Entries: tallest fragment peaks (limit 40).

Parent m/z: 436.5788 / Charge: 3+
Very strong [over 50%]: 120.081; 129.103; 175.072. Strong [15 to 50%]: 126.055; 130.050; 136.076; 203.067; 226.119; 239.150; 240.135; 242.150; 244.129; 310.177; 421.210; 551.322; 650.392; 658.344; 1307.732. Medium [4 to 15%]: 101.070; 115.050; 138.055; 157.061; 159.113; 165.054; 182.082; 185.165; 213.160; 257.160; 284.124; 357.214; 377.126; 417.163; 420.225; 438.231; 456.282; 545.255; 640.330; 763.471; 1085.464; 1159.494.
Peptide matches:
* DSVDKIVIQKY - confident
Modifications: none
Formula: C59H98N14O19
Intensity explained: 45%
Order not fixed by the main ion series: D1-S2, V3-D4
Assignments:
  175.072 a2
  310.177 y2
  1307.732 p
  658.344 b6
  421.210 y3-NH3
  203.067 b2
  551.322 y4
  650.392 y5
  136.076 immonium Y
  420.225 y3-H2O
  438.231 y3
  640.330 b6-H2O
  456.282 internal-VDKI
  284.124 b3-H2O
  182.082 y1
  357.214 internal-DKI
  763.471 y6
  101.070 immonium Q
  417.163 b4
  545.255 b5

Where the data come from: The biological source of the sample is Homo sapiens. Conditions of this sample: extract: MHC class I immunoprecipitated peptides. Protease digestion: not performed. Data acquired on orbitrap.